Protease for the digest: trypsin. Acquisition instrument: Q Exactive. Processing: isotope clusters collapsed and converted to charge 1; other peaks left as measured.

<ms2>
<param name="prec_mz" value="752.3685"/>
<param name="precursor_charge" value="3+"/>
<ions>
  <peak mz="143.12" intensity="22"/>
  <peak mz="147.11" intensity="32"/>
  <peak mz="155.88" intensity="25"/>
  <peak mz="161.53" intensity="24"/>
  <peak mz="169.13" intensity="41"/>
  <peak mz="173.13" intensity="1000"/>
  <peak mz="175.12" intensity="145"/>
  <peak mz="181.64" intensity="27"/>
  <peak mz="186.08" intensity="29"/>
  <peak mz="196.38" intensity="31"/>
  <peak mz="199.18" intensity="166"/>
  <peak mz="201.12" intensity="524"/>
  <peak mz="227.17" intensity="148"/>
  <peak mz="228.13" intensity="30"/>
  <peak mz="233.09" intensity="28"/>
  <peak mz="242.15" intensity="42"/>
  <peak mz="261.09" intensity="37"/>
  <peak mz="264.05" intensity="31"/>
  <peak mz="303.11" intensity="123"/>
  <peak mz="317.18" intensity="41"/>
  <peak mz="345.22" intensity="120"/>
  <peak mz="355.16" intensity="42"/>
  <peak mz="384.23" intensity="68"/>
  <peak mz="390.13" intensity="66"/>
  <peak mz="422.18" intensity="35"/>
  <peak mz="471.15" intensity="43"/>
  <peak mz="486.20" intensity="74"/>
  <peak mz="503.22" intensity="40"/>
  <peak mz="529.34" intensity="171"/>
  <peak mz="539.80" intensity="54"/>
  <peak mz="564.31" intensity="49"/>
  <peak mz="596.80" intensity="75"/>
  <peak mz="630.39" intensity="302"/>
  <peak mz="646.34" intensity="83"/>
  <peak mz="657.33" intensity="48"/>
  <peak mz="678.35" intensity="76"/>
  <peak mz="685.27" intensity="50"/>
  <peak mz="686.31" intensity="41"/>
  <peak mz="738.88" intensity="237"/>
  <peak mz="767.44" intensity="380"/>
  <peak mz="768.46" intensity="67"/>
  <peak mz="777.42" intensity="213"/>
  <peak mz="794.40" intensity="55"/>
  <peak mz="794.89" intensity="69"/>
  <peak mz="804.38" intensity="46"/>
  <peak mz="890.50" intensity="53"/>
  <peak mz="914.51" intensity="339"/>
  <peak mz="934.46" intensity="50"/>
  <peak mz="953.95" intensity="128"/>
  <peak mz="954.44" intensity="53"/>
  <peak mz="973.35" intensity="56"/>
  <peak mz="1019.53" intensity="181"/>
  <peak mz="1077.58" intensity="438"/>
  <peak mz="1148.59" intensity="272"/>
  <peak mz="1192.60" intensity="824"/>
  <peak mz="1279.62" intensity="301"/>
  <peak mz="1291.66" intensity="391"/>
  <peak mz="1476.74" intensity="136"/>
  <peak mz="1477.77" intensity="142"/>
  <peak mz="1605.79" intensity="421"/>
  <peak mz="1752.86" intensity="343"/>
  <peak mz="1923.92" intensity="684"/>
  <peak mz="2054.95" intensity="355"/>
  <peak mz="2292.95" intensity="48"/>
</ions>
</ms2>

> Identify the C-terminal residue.
Residue: arginine (R).

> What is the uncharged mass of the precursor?
Neutral mass: 2254.084 Da; formula: (m/z − 1.00728) × 3.

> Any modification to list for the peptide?
No, there is none to report.

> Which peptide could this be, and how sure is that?
1. SLMGNFENAVDYFHTALGLR (0.99)

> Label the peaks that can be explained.
173.13 a2, 175.12 y1, 186.08 internal NA, 201.12 b2, 242.15 internal ALG, 303.11 internal MGN, 345.22 y3, 384.23 y7 2+, 486.20 b5-NH3, 503.22 b5, 529.34 y5, 596.80 y10 2+, 630.39 y6, 646.34 y11 2+, 738.88 y13 2+, 767.44 y7, 794.40 y14-H2O 2+, 794.89 y14-NH3 2+, 914.51 y8, 953.95 y17-NH3 2+, 1077.58 y9, 1192.60 y10, 1291.66 y11, 1476.74 y13, 1605.79 y14, 1752.86 y15, 1923.92 y17, 2054.95 y18

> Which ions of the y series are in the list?
y1, y3, y5, y6, y7, y8, y9, y10, y11, y13, y14, y15, y17 and y18.